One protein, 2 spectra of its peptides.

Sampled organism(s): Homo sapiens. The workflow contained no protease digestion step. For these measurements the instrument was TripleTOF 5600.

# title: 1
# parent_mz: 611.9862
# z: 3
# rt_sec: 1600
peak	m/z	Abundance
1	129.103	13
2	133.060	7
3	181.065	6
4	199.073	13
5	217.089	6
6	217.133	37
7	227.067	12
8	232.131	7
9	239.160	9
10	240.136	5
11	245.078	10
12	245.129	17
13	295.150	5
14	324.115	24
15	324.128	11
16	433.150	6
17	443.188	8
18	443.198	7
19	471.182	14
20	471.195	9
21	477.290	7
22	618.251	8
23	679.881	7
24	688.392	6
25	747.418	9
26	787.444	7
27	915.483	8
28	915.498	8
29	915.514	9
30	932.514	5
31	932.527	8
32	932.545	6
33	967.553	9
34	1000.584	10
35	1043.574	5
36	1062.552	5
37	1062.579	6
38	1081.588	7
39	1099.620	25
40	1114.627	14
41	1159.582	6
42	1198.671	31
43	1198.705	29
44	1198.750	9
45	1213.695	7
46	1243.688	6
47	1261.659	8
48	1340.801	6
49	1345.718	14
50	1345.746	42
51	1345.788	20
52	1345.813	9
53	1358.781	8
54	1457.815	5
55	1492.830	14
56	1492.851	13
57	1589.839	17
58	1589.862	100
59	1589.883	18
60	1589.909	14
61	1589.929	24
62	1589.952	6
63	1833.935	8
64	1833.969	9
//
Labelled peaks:
- 133.060: y1
- 227.067: b2-H2O
- 232.131: y2
- 245.078: b2
- 324.115: b3-H2O
- 471.182: b4-H2O
- 618.251: b5-H2O
- 787.444: y7
- 1099.620: y10
- 1198.705: y11
- 1345.746: y12
- 1492.830: y13
- 1589.883: y14
First choice: EDPFFVVRGEVQKAVN - near certain

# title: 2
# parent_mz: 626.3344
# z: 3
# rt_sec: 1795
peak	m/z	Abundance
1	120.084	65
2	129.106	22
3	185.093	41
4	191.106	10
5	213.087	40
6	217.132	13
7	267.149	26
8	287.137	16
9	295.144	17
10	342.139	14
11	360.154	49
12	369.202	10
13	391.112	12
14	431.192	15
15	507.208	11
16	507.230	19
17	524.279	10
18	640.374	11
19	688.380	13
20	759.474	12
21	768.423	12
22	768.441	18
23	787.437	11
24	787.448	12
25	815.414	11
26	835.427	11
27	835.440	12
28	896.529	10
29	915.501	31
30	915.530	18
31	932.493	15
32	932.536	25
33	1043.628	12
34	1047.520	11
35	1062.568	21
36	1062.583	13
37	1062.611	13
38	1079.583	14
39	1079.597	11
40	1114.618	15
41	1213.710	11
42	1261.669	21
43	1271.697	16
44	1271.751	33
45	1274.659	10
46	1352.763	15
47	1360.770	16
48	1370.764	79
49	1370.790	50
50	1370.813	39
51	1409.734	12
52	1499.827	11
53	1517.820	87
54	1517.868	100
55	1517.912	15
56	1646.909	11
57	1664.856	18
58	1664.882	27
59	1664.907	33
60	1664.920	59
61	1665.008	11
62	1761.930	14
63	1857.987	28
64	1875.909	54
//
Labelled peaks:
- 185.093: a2
- 191.106: y2
- 213.087: b2
- 287.137: y3-H2O
- 342.139: b3-H2O
- 360.154: b3
- 507.230: b4
- 835.440: b15-NH3++
- 1047.520: b9
- 1271.697: y12
- 1274.659: b11
- 1352.763: y13-H2O
- 1370.764: y13
- 1499.827: y14-H2O
- 1517.820: y14
- 1646.909: y15-H2O
- 1664.907: y15
- 1761.930: y16
First choice: DPFFVVRGEVQKAVNTA - near certain

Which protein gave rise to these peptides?
Syntaxin-10 (STX10, O60499).

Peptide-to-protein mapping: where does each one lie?
EDPFFVVRGEVQKAVN (4-19), DPFFVVRGEVQKAVNTA (5-21).

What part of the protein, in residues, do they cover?
18 of 249 residues (7%).